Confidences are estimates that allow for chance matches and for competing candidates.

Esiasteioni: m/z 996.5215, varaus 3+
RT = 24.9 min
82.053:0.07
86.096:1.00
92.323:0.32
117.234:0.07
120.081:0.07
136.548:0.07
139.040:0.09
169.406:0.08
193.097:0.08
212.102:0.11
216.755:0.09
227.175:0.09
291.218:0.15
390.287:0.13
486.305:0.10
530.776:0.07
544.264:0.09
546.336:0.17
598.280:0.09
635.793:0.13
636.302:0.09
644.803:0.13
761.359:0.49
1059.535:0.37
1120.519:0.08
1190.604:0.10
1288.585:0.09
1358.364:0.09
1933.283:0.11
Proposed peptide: [+144.1021]-DLLC[+57.0215]DPQTSGGLLLAVMPEAENEVK[+144.1021]
How sure: probable, 90%
Modifications: an iTRAQ 4-plex tag on the N-terminus, carbamidomethylation on C4 and an iTRAQ 4-plex tag on K25
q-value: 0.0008
Neutral mass: 2986.543 Da
Stretches of unproven order: D1-L3, C4-D5, P6-G11, L12-V16, P18-E23
Annotated peaks:
* 291.218 = y1
* 390.287 = y2
* 1059.535 = y8
* 1190.604 = y9
* 486.305 = b3
* 761.359 = b5
* 1288.585 = b11
* 227.175 = int. LL
* 86.096 = L/I immonium

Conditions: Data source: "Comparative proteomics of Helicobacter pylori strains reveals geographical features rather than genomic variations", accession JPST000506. The sample: organism: Helicobacter pylori. For digestion, trypsin was used.